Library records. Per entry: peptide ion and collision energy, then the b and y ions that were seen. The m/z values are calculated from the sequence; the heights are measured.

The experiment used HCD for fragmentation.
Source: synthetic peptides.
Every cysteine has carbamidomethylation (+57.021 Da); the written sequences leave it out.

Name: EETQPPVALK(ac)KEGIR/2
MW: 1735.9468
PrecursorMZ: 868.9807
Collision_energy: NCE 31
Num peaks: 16
175.119 6 y1
259.092 11 b2
345.224 6 y3
360.140 6 b3
474.267 2 y4
576.859 14 y10++
602.362 4 y5
625.385 100 y11++
772.468 8 y6
781.373 2 b7
885.552 7 y7
956.589 16 y8
1055.657 4 y9
1152.710 29 y10
1249.763 87 y11
1377.821 1 y12

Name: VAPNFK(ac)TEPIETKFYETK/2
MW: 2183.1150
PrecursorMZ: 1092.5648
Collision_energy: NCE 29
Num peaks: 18
248.160 10 y2
377.203 3 y3
529.277 23 b5
540.266 7 y4
687.335 10 y5
699.382 3 b6
815.430 3 y6
901.964 11 y14++
916.477 7 y7
929.473 2 b8
958.986 2 y15++
1007.512 100 y16++
1043.031 8 y17++
1045.520 7 y8
1255.657 41 y10
1384.699 16 y11
1485.747 20 y12
1655.853 8 y13

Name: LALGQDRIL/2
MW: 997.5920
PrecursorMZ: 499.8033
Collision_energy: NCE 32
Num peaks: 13
132.102 3 y1
185.128 42 b2
245.186 1 y2
298.213 2 b3
322.690 2 y5++
401.287 8 y3
407.743 6 y7++
516.314 11 y4
644.373 17 y5
701.394 100 y6
754.421 4 b7
814.478 76 y7
885.515 32 y8

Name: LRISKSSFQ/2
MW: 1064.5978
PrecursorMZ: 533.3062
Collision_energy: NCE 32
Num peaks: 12
147.076 100 y1
270.192 8 b2
294.145 23 y2
343.221 5 b6++
460.272 10 b8++
470.309 5 b4
598.404 18 b5
683.336 4 y6
685.436 9 b6
772.468 12 b7
796.420 6 y7
919.536 33 b8

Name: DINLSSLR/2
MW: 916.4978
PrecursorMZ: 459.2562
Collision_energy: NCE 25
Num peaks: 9
175.119 3 y1
229.118 26 b2
343.161 26 b3
345.201 4 y6++
375.235 11 y3
456.245 4 b4
462.267 61 y4
575.351 32 y5
689.394 100 y6

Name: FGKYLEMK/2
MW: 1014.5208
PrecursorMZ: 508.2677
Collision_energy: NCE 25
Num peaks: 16
147.113 35 y1
205.097 11 b2
278.153 100 y2
333.192 15 b3
369.695 2 b6++
406.223 45 y6++
407.196 11 y3
434.733 47 y7++
496.255 15 b4
520.280 20 y4
609.340 11 b5
683.343 67 y5
738.382 64 b6
811.438 19 y6
868.460 42 y7
869.423 35 b7